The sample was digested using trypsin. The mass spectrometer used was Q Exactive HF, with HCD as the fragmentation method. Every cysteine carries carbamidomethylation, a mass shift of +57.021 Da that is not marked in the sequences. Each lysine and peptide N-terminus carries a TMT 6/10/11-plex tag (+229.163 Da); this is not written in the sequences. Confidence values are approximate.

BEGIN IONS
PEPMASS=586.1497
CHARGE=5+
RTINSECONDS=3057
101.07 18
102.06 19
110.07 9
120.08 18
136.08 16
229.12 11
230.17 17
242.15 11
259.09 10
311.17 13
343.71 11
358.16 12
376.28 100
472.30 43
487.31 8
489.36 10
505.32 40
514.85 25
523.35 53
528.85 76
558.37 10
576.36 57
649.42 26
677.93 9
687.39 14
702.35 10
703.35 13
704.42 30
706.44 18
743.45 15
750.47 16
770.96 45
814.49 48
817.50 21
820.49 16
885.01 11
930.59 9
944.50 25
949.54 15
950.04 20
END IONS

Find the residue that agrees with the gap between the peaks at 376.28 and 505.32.
With a residue mass of 129.04, glutamate (E) matches the gap of 129.04.

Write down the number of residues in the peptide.
Residues: 20.

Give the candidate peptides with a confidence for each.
{"KLENLLQGGEVEEVILQAEK": "very strong, 99%"}

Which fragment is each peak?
[(101.07, "Imm-Q"), (102.06, "Imm-E"), (229.12, "EV internal"), (230.17, "whole tag"), (242.15, "LQ internal"), (259.09, "EE internal"), (343.71, "y4-H2O²⁺"), (358.16, "EVE internal"), (376.28, "y1"), (472.30, "b4²⁺"), (487.31, "y2-H2O"), (505.32, "y2"), (528.85, "b5²⁺"), (576.36, "y3"), (649.42, "b7²⁺"), (677.93, "b8²⁺"), (687.39, "y4-NH3"), (704.42, "y4"), (706.44, "b9²⁺"), (770.96, "b10²⁺"), (817.50, "y5"), (820.49, "b11²⁺"), (885.01, "b12²⁺"), (930.59, "y6"), (949.54, "b13²⁺"), (950.04, "b13²⁺+i")]

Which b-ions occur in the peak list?
b4, b5, b7, b8, b9, b10, b11, b12 and b13.

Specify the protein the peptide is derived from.
NADH dehydrogenase [ubiquinone] 1 alpha subcomplex subunit 5 (Ndufa5, Q63362), residues 67 to 86 (other genes whose proteins hold it: 1).

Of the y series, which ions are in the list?
y1, y2, y3, y4, y5 and y6.

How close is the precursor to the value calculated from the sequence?
Error in ppm: +4.3 (calculated m/z 586.1472).